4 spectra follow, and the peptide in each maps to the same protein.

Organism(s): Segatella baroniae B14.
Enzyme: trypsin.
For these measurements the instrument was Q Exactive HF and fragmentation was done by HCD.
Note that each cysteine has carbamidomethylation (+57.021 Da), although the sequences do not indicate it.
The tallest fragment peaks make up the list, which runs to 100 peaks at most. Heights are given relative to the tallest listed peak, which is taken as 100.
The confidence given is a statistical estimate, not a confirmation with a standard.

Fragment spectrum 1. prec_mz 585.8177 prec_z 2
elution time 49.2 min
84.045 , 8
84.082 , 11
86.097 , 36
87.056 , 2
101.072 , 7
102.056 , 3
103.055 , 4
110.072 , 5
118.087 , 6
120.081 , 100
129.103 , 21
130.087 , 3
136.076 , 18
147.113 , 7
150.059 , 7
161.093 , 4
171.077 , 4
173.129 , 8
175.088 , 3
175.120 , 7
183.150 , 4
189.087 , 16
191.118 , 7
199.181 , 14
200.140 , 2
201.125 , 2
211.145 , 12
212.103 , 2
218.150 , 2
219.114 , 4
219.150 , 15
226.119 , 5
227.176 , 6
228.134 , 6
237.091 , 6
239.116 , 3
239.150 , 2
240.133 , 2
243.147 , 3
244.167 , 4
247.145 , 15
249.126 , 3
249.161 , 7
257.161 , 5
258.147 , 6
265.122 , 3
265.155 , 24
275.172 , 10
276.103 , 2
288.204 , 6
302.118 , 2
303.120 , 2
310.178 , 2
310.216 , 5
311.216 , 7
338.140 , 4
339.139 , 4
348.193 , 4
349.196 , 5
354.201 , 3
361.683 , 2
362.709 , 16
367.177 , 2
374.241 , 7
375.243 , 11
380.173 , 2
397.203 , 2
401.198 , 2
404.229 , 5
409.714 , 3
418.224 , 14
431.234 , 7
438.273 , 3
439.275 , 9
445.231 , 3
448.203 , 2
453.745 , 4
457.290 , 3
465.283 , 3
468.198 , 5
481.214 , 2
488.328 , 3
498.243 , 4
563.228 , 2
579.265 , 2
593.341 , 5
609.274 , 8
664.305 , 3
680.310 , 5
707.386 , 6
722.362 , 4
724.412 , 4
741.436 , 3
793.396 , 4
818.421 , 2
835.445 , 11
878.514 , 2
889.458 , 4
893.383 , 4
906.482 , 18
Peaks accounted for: 84.045 is imm Q-NH3, 86.097 is imm L/I, 87.056 is imm N, 101.072 is imm Q, 110.072 is imm H, 118.087 is y1, 120.081 is imm F, 199.181 is a2, 227.176 is b2, 247.145 is y2-H2O, 265.155 is y2, 310.216 is b3-H2O, 409.714 is b7-NH3 2+, 418.224 is b7 2+, 445.231 is b8-NH3 2+, 453.745 is b8 2+, 465.283 is b4, 481.214 is internal-THQN, 593.341 is b5, 707.386 is b6, 818.421 is b7-NH3, 835.445 is b7, 889.458 is b8-NH3, 906.482 is b8
Hits:
* LITHQNQAFV	99%

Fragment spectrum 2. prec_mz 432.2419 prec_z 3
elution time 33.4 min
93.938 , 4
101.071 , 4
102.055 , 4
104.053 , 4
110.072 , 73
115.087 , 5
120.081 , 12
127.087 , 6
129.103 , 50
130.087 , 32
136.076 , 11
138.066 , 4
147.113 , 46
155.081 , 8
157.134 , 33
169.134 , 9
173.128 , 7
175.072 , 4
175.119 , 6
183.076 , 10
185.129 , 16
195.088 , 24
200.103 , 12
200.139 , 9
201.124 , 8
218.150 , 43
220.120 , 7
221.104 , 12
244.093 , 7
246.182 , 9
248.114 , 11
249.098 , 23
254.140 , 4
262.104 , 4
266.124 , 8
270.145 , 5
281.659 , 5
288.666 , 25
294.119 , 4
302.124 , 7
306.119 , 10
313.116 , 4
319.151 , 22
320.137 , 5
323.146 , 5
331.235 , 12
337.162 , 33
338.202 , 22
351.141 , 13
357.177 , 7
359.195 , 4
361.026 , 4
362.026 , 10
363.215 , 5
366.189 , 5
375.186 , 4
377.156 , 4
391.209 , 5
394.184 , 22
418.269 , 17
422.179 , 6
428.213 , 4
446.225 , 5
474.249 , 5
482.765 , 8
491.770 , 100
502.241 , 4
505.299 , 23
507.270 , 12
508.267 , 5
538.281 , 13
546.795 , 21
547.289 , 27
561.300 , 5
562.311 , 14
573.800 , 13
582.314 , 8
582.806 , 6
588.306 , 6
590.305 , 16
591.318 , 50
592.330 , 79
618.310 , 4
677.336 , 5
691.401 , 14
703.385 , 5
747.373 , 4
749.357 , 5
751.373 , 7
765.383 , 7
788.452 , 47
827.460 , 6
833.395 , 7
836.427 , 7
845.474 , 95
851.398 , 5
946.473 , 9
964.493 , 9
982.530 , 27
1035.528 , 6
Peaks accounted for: 101.071 is imm Q, 110.072 is imm H, 127.087 is internal-GP-CO, 129.103 is y1-H2O, 130.087 is y1-NH3, 147.113 is y1, 155.081 is internal-GP, 157.134 is a2, 175.072 is internal-SS, 185.129 is b2, 195.088 is internal-HG, 200.103 is internal-AQ, 200.139 is y2-H2O, 201.124 is y2-NH3, 218.150 is y2, 244.093 is internal-SSS-H2O, 254.140 is b5 2+, 262.104 is internal-SSS, 266.124 is internal-QH, 323.146 is internal-QHG, 331.235 is y3, 337.162 is internal-AQH, 359.195 is internal-SSLA, 375.186 is internal-SSSL, 391.209 is internal-HGPV, 394.184 is internal-AQHG, 418.269 is y4, 482.765 is y10-H2O 2+, 491.770 is y10 2+, 505.299 is y5, 507.270 is b5, 546.795 is y11-H2O 2+, 547.289 is y11-NH3 2+, 582.314 is y12-H2O 2+, 582.806 is y12-NH3 2+, 591.318 is y12 2+, 592.330 is y6, 691.401 is y7, 703.385 is b7, 788.452 is y8, 827.460 is y9-H2O, 845.474 is y9, 946.473 is b10-H2O, 964.493 is b10, 982.530 is y10
Hits:
* IAQHGPVSSSLAK	99%

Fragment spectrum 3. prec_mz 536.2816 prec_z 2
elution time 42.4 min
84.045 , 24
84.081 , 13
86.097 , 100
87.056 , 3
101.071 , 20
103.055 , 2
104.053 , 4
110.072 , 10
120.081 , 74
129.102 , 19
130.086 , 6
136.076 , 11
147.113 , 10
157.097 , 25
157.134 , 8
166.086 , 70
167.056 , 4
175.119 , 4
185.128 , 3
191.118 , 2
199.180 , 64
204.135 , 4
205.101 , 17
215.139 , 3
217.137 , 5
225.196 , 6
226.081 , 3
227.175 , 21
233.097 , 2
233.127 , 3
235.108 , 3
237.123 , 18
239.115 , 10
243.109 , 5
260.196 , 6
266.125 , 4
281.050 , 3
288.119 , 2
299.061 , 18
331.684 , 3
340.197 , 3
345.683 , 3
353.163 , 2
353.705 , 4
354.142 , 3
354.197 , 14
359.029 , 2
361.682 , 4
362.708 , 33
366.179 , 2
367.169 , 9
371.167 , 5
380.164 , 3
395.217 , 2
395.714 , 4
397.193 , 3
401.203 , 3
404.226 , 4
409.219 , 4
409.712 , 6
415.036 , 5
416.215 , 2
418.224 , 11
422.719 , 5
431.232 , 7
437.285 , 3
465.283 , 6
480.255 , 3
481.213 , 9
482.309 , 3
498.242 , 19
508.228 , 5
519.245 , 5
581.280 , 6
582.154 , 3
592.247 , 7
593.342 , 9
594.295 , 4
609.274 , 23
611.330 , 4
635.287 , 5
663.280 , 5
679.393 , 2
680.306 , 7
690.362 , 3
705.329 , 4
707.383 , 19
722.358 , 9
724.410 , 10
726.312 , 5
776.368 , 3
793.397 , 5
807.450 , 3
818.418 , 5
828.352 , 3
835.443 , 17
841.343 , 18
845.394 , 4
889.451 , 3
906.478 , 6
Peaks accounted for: 84.045 is imm Q-NH3, 86.097 is imm L/I, 87.056 is imm N, 101.071 is imm Q, 110.072 is imm H, 120.081 is imm F, 166.086 is y1, 199.180 is a2, 215.139 is internal-IT, 227.175 is b2, 237.123 is y2, 239.115 is internal-TH, 243.109 is internal-QN, 266.125 is internal-HQ, 345.683 is b6-NH3 2+, 354.197 is b6 2+, 371.167 is internal-QNQ, 409.219 is b7-H2O 2+, 409.712 is b7-NH3 2+, 418.224 is b7 2+, 437.285 is a4, 465.283 is b4, 480.255 is internal-ITHQ, 481.213 is internal-THQN, 508.228 is internal-HQNQ, 593.342 is b5, 679.393 is a6, 690.362 is b6-NH3, 707.383 is b6, 807.450 is a7, 818.418 is b7-NH3, 835.443 is b7, 845.394 is y7, 889.451 is b8-NH3, 906.478 is b8
Hits:
* LITHQNQAF	98%

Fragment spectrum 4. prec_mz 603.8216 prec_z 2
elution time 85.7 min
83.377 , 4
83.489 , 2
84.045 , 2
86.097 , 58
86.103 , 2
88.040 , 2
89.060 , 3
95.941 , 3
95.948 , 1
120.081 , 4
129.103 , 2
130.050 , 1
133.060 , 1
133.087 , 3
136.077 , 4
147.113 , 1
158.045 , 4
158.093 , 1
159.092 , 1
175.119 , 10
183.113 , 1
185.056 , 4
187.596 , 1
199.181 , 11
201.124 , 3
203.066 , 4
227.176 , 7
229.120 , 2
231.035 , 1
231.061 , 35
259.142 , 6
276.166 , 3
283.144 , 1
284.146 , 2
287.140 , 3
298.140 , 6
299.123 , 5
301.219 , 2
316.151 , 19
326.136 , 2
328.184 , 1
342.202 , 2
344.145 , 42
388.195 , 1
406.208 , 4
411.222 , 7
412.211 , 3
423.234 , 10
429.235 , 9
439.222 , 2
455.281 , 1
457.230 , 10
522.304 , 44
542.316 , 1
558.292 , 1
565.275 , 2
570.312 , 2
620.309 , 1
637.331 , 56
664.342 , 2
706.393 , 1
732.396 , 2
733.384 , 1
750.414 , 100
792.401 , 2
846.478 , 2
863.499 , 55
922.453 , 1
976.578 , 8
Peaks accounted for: 86.097 is imm L/I, 88.040 is a1, 120.081 is imm F, 158.093 is y1-NH3, 175.119 is y1, 199.181 is internal-LL-CO, 201.124 is internal-DL-CO, 203.066 is a2, 227.176 is internal-LL, 229.120 is internal-DL, 231.061 is b2, 259.142 is y2-NH3, 276.166 is y2, 316.151 is a3, 326.136 is b3-H2O, 328.184 is internal-LDV, 342.202 is internal-DLL, 344.145 is b3, 406.208 is y3-NH3, 423.234 is y3, 429.235 is a4, 439.222 is b4-H2O, 457.230 is b4, 522.304 is y4, 542.316 is a5, 570.312 is b5, 620.309 is y5-NH3, 637.331 is y5, 733.384 is y6-NH3, 750.414 is y6, 846.478 is y7-NH3, 863.499 is y7, 976.578 is y8
Hits:
* N[Deamidated]DLLLDVFTR	98%

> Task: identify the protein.
Peptidase, M16 family (PBR_0432, D8DUF2).

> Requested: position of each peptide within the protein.
LITHQNQAF (451-459), LITHQNQAFV (451-460), NDLLLDVFTR (787-796), IAQHGPVSSSLAK (857-869).

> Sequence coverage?
Sequence coverage is 4% (33 of 940 residues).